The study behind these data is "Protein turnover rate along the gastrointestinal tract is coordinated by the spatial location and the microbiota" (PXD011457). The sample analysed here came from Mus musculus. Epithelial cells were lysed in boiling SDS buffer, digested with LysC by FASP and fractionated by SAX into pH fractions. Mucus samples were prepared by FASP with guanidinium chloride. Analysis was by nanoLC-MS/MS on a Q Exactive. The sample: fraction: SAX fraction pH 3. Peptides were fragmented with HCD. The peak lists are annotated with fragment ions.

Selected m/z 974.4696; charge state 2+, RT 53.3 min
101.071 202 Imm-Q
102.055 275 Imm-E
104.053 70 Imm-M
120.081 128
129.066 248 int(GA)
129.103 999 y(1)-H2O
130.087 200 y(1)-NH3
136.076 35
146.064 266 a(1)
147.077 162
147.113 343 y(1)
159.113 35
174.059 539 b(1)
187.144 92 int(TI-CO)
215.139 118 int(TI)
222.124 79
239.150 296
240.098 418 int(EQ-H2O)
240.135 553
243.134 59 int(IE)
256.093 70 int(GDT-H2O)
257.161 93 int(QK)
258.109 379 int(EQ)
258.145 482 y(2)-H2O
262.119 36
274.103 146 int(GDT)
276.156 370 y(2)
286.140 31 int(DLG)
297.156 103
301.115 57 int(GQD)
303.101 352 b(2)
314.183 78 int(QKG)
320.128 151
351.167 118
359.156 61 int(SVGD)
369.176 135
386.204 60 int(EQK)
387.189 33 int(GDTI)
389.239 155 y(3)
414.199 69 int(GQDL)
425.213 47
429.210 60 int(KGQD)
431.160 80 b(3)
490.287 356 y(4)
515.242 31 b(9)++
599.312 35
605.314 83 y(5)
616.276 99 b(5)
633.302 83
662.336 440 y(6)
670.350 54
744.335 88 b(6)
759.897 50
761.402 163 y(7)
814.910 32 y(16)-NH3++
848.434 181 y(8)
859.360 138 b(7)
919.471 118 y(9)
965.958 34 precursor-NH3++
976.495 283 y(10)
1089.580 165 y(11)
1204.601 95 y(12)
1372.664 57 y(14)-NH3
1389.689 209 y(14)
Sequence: [Acetyl]-MEQKGQDLGASVGDTIEK [confident]
Mods: acetylation on the N-terminus
Chemical formula: C80H134N22O32S
Error: -0.4 ppm
Explained intensity: 81%
Protein: Purine nucleoside phosphorylase (Pnp2, Q9D8C9)
Location: 1-18
Protein's organism: Mus musculus
Precursor neutral mass: 1946.925 Da
Stretches of unproven order: none